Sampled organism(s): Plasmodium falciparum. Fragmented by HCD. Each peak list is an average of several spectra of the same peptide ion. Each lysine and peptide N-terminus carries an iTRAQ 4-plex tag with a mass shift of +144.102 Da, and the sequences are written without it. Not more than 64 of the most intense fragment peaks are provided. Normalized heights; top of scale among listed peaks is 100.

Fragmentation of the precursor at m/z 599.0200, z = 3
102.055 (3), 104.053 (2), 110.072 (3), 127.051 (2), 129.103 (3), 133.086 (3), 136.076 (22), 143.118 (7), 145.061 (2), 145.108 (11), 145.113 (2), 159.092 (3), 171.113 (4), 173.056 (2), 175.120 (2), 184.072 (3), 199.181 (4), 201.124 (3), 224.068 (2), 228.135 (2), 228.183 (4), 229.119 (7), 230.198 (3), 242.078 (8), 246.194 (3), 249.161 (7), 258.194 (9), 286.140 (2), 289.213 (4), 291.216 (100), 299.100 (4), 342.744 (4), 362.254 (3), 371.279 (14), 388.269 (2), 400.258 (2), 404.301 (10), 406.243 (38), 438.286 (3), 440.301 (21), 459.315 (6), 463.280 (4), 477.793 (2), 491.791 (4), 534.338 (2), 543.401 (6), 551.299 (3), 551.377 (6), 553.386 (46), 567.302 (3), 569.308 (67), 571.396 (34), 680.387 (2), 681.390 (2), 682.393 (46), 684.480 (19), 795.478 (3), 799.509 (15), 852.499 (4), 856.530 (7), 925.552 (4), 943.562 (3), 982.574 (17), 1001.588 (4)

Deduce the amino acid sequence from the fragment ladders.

The precursor's neutral mass is 1794.038 Da, given m/z 599.0200 and charge 3+.

The y series is read from the C-terminus and starts from water plus a proton (19.018):
y1 291.216: +272.198 = K(+144.10)
y2 406.243: +115.027 = D
y3 569.308: +163.065 = Y
y4 682.393: +113.085 = L/I
y5 795.478: +113.085 = L/I
y6 852.499: +57.021 = G
Mass difference, last y ion to MH+: 942.55 = residues not identified by this step

b ions in order from the N-terminus, measured from a proton (1.007):
b1 258.194: +257.187 = L/I with the terminal +144.10
b2 371.279: +113.085 = L/I
b4 571.396: +200.117 = a gap that could be L/I + S, or T + V
b5 684.480: +113.084 = L/I
b6 799.509: +115.029 = D
b7 856.530: +57.021 = G
b8 943.562: +87.032 = S

Sequence with mass gaps: LL{200.117}LDGSGLLYDK. Mass does not tell L from I, so L stands for either.

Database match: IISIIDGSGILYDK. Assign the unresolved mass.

SI weighs 200.116, for the gap of 200.117.
Peptide mass: 1794.038 Da (calculated).

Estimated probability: 99%
Peak assignments: 127.051 internal GS-18; 136.076 imm. Y; 143.118 internal GI-28; 145.061 internal GS; 145.108 cleaved tag; 171.113 internal GI; 173.056 internal DG; 201.124 internal IS; 229.119 internal ID; 230.198 a1; 258.194 b1; 286.140 internal IDG; 291.216 y1; 371.279 b2; 406.243 y2; 440.301 b3-18; 543.401 a4; 551.299 y3-18; 553.386 b4-18; 569.308 y3; 571.396 b4; 682.393 y4; 684.480 b5; 795.478 y5; 799.509 b6; 852.499 y6; 856.530 b7; 925.552 b8-18; 943.562 b8; 982.574 b9-18